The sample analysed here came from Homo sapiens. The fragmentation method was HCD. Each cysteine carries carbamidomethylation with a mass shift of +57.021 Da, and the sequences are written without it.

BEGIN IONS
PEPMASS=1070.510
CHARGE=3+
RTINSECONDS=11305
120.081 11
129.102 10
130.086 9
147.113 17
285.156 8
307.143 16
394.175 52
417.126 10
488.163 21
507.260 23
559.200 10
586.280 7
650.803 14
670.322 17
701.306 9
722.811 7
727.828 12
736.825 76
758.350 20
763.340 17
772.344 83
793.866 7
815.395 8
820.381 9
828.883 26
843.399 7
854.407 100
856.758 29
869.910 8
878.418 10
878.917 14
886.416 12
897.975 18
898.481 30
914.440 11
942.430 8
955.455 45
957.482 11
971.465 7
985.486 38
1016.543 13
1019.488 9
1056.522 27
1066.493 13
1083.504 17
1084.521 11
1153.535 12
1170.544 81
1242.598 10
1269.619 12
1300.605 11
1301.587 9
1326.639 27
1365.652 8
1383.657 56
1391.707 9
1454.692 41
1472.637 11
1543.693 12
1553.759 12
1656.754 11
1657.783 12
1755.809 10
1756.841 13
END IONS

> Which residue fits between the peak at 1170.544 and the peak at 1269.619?
The distance between the peaks is 99.075, which fits the residue mass of valine (V), 99.068.

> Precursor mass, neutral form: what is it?
3208.508 Da, the result of (m/z minus 1.00728) times 3.

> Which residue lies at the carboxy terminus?
Lysine, symbol K.

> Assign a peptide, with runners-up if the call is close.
{"AACDIARQVADEGDALVAGGVSQTPSYLSCK": "firm, 99%"}

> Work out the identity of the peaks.
y1 at 147.113, y2 at 307.143, y3 at 394.175, y4 at 507.260, y5 at 670.322, y7 at 854.407, y8 at 955.455, y9 at 1083.504, y10 at 1170.544, y11 at 1269.619, y12 at 1326.639, y13 at 1383.657, y14 at 1454.692, y15 at 1553.759, b8 at 886.416, b9 at 985.486, b10 at 1056.522, b11^2 at 586.280, b12 at 1300.605, b12^2 at 650.803, b14 at 1472.637, b14^2 at 736.825, b15 at 1543.693, b15^2 at 772.344, b16 at 1656.754, b16^2 at 828.883, b17^2 at 878.418, y1-H2O at 129.102, y1-NH3 at 130.086, y9-NH3 at 1066.493, y13-H2O at 1365.652, b11-H2O at 1153.535, b14-H2O^2 at 727.828, b15-H2O^2 at 763.340, b16-NH3^2 at 820.381, b17-NH3^2 at 869.910, int. VAGG at 285.156, int. DEGD at 417.126, b17^2 13C at 878.917

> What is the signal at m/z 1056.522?
m/z: 1056.522 | Ion: b10 | Description: the first 10 residues (AACDIARQVA), charge 1+

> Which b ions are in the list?
b8, b9, b10, b11, b12, b14, b15, b16 and b17.

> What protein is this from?
Betaine--homocysteine S-methyltransferase 1 (BHMT, Q93088), residues 102 to 132.